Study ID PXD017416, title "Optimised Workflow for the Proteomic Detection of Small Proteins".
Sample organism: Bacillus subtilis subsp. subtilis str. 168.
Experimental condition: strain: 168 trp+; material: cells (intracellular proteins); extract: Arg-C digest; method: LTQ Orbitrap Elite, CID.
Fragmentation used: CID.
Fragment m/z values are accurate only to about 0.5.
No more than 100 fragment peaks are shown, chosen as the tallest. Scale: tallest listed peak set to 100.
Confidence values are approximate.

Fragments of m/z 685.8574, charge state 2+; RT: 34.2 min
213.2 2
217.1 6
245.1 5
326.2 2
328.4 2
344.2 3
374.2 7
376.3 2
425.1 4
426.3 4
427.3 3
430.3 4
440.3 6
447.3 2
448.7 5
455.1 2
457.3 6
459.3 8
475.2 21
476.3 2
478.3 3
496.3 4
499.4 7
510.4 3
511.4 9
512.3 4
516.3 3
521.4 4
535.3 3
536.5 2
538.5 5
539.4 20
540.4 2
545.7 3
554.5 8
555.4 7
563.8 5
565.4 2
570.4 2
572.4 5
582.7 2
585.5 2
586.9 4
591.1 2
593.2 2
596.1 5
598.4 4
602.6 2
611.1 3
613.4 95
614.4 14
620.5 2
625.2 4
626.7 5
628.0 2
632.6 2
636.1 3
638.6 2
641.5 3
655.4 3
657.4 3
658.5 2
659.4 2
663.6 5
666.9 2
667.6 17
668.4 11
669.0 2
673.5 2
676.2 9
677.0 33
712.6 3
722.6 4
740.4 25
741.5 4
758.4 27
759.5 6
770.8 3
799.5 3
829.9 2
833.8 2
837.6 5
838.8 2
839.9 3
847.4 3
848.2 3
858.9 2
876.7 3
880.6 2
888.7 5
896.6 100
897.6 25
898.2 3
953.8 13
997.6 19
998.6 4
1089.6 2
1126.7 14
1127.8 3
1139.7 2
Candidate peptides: {"MIETPSVPGNLGR": "99%"}
PTMs: none
Calculated monoisotopic mass: 1369.7024 Da
Precursor error: -1.6 ppm
Explained intensity: 59%
Backbone bonds with an ion: 8 of 12
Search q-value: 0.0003
From protein: NAD-dependent malic enzyme 1 (mleA, P54572)
Residues: 11-23
Precursor neutral mass: 1369.700 Da
Cleavage: one end was not made by the enzyme
Identified fragments:
- 217.1: a_2+
- 245.1: b_2+
- 374.2: b_3+
- 457.3: b_4-H2O+
- 459.3: y_4+
- 475.2: b_4+
- 476.3: b_4+ 13C
- 516.3: y_5+
- 572.4: b_5+
- 613.4: y_6+
- 614.4: y_6+ 13C
- 677.0: precursor-H2O++
- 740.4: b_7-H2O+
- 741.5: b_7-H2O+ 13C
- 758.4: b_7+
- 759.5: b_7+ 13C
- 799.5: y_8+
- 896.6: y_9+
- 897.6: y_9+ 13C
- 997.6: y_10+
- 1126.7: y_11+
- 1127.8: y_11+ 13C
- 1139.7: b_11+